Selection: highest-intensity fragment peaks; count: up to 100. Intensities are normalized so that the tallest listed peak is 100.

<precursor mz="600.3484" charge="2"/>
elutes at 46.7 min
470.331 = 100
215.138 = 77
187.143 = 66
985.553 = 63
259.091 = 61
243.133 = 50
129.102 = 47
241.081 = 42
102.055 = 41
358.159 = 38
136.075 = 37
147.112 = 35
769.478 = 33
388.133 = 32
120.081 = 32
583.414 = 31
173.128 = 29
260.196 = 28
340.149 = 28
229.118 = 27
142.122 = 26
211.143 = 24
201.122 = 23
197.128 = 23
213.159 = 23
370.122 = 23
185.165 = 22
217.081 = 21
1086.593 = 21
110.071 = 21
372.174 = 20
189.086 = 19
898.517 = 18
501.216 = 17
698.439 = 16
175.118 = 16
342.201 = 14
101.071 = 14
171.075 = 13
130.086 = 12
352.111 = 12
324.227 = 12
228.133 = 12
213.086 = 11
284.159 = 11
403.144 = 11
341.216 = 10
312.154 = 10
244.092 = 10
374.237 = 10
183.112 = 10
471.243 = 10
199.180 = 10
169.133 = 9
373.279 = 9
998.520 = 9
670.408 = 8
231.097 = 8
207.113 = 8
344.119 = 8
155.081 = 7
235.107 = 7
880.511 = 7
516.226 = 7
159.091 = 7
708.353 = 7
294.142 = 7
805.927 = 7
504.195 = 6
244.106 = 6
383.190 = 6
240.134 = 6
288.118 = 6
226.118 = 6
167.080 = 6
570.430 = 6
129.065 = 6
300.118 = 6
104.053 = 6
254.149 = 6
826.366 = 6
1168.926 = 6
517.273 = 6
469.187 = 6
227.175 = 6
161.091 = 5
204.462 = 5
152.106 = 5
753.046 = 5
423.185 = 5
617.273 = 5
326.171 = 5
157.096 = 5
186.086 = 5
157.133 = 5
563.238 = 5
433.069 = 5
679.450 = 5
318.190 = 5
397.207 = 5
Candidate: ITSEADLPLIK
How sure: confident
PTMs: none; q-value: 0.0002; Neutral mass: 1198.682 Da; Order not fixed by the main ion series: none
Fragment matches: 147.11 -> y1, 260.20 -> y2, 373.28 -> y3, 470.33 -> y4, 583.41 -> y5, 698.44 -> y6, 769.48 -> y7, 898.52 -> y8, 985.55 -> y9, 1086.59 -> y10, 215.14 -> b2, 617.27 -> b6, 129.10 -> y1-18, 130.09 -> y1-17, 880.51 -> y8-18, 197.13 -> b2-18, 284.16 -> b3-18, 187.14 -> a2, 288.12 -> int. SEA, 324.23 -> int. LPL, 326.17 -> int. DLP, 397.21 -> int. ADLP, 403.14 -> int. SEAD, 102.06 -> imm. E

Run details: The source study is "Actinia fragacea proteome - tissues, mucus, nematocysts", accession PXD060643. The origin of the sample is Actinia fragacea. Conditions of this sample: extract: SDT buffer protein extract, trypsin digest. The digestion used trypsin. The instrument was Q Exactive HF.